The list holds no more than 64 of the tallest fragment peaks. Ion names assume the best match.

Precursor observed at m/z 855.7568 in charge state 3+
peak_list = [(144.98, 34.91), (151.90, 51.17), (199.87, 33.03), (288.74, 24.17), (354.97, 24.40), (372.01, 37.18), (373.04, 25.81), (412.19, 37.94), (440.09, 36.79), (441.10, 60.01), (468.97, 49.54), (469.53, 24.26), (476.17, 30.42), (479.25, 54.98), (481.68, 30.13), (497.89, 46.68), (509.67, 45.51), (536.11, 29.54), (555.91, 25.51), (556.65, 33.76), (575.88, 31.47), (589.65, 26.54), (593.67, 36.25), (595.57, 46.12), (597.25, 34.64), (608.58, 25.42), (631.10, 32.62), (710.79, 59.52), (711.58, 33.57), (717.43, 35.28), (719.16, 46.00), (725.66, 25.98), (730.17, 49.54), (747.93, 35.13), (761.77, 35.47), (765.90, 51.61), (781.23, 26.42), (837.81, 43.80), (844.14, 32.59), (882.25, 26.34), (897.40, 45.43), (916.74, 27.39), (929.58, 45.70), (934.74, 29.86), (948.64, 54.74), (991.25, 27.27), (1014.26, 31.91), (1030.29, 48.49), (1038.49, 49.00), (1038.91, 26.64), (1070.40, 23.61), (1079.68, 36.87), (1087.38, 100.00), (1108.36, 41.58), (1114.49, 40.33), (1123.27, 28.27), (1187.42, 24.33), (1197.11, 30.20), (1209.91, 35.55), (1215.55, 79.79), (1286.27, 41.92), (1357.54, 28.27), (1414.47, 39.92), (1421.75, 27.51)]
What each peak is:
m/z 730.17: y8
m/z 844.14: y9
m/z 1030.29: y11
m/z 1087.38: y12
m/z 1215.55: y13
m/z 608.58: y13^2
m/z 1286.27: y14
m/z 1357.54: y15
m/z 1414.47: y16
m/z 1197.11: y26^2
m/z 412.19: b5
m/z 1038.49: b11
m/z 1209.91: b27^2
m/z 354.97: y3-H2O
m/z 1070.40: y12-NH3
m/z 144.98: a2
Putative peptide: TAPAAKDQSPALGAAQGDANGASAAEPK, probability 0.90
PTMs: none; Calculated monoisotopic mass: 2564.2467 Da; Mass error: +0.7 ppm; Bond coverage: 12 of 27; Protein match: Phosphoenolpyruvate carboxylase (ppc, Q0K7M4); Location: 13-40; Stretches of unproven order: T1-A2, P3-A5, K6-A11, D18-A19, G21-P27

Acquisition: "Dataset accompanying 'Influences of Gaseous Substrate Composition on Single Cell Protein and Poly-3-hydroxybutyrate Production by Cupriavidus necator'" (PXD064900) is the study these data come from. The sample was sourced from Cupriavidus necator H16. Cupriavidus necator was grown in bioreactors on different H2:CO2 gas ratios (1:1, 3:1, 8:1) to study single cell protein and PHB production. Cell pellets were sampled on days 0, 1 and 7 for label-free proteomics to compare protein expression across gas ratios and time. Recorded for this sample: strain: H16 (ATCC 17699); material: cell pellet; medium: defined minimal medium DSM 55 modified. The protein sample was treated with trypsin for digestion. Spectrometer: Orbitrap Fusion Lumos. Fragments were measured at unit resolution, so match them within 0.5 m/z.